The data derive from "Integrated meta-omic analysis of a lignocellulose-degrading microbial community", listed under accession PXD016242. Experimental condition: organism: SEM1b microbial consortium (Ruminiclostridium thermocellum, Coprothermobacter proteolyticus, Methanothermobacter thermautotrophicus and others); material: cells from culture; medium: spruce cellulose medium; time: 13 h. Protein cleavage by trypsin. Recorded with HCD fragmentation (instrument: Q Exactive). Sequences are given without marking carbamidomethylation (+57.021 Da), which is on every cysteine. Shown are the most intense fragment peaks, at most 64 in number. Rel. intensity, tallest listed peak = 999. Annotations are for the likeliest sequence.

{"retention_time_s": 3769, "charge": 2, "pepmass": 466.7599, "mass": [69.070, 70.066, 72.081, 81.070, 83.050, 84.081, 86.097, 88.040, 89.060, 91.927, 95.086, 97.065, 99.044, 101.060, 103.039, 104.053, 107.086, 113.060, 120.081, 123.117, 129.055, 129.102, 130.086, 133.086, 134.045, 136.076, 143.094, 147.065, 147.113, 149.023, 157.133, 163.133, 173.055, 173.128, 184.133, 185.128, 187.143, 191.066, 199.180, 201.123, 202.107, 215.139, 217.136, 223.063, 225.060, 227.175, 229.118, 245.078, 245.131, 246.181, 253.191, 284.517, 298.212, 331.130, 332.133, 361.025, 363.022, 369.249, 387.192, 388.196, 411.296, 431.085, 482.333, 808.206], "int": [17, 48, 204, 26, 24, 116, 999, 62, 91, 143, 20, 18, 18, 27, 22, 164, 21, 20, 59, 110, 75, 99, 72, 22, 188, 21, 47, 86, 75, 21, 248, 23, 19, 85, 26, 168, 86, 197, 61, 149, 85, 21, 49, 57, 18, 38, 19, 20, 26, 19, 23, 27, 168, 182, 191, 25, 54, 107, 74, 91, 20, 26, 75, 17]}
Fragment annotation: [(134.045, "y1"), (191.066, "y2"), (185.128, "b2"), (298.212, "b3"), (369.249, "b4"), (482.333, "b5"), (173.055, "y2-H2O"), (157.133, "a2"), (199.180, "int IL-CO"), (227.175, "int IL"), (411.296, "int ILAL"), (86.097, "imm(L/I)"), (88.040, "imm(D)"), (104.053, "imm(M)")]
Possible sequences:
* AILALLM(ox)GD - 99%
Molecular formula: C41H73N9O13S | Theoretical neutral mass: 931.5049 Da | Explained intensity: 46% | Backbone bonds with an ion: 6 of 8 | From protein: Ornithine carbamoyltransferase (argF, B5Y9F2) | Position in protein: 304-312 | Taxon: Coprothermobacter proteolyticus | Observed mass: 931.505 Da